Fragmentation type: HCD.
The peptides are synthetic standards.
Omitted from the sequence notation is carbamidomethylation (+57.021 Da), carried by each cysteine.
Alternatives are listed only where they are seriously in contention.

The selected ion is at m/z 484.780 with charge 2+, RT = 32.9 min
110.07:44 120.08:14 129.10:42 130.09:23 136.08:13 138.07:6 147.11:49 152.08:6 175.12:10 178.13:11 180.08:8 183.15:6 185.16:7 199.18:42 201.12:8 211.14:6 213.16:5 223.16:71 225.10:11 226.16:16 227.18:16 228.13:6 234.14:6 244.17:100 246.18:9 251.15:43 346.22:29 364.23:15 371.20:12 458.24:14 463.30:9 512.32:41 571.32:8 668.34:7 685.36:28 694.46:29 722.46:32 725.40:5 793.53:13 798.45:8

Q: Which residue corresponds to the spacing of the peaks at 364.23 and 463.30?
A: The separation is 99.07, consistent with valine (V) at residue mass 99.07.

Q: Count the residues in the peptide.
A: Number of residues: 8.

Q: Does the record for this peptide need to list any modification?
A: Modifications to report: none.

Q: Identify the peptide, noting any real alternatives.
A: HILVFDPK
How sure: firm, 98%

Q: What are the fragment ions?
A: y1 = 147.11; y2 = 244.17; b2 = 251.15; b3 = 364.23; b4 = 463.30; b6 = 725.40; y1-H2O = 129.10; y1-NH3 = 130.09; y2-H2O = 226.16; b3-H2O = 346.22; a2 = 223.16; internal LV-CO = 185.16; internal IL-CO = 199.18; internal LV = 213.16; internal IL = 227.18; H immonium = 110.07; F immonium = 120.08

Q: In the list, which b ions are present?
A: b2, b3, b4 and b6.

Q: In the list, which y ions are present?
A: y1 and y2.

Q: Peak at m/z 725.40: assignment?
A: m/z 725.40 corresponds to b6, i.e. the first 6 residues (HILVFD), charge 1+.